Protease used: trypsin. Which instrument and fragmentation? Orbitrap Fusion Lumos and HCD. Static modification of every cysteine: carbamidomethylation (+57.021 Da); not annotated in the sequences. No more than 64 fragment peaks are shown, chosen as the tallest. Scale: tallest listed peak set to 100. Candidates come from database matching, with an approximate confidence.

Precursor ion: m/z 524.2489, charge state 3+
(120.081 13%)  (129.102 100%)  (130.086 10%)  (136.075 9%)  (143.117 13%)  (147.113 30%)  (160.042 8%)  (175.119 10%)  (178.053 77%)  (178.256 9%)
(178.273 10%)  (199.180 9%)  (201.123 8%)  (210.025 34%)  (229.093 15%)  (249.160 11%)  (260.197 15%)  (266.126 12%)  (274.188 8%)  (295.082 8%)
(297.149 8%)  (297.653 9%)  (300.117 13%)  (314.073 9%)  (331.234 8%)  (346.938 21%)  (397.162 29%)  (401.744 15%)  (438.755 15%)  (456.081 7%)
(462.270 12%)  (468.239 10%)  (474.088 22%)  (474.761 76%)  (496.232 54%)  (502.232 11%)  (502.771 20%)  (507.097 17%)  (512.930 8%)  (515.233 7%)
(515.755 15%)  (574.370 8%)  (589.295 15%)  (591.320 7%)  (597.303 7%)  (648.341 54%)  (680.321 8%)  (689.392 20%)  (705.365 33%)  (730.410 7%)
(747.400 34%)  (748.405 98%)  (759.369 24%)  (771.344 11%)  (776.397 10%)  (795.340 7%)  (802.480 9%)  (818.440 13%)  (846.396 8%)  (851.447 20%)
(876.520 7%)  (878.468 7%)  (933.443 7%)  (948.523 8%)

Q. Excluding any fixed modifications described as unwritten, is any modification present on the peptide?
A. None to report.

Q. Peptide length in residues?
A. Peptide length = 15 residues.

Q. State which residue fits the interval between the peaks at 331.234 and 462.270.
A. The interval measures 131.036 and matches methionine (M), residue mass 131.040.

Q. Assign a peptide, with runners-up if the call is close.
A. AGHMVPSDQGEMALK - 0.99

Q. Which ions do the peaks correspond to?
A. 129.102 y(1)-H2O, 130.086 y(1)-NH3, 147.113 y(1), 260.197 y(2), 266.126 b(3), 297.149 b(6) 2+, 300.117 int PSD, 331.234 y(3), 397.162 b(4), 462.270 y(4), 468.239 a(5), 496.232 b(5), 591.320 y(5), 648.341 y(6), 680.321 b(7), 759.369 y(7)-NH3, 776.397 y(7), 795.340 b(8)

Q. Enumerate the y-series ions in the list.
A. y1, y2, y3, y4, y5, y6 and y7.

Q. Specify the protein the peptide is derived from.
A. Retinoid-inducible serine carboxypeptidase (Scpep1, Q920A5), residues 429 to 443.

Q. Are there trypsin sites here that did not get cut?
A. None.

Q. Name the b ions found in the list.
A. b3, b4, b5, b6, b7 and b8.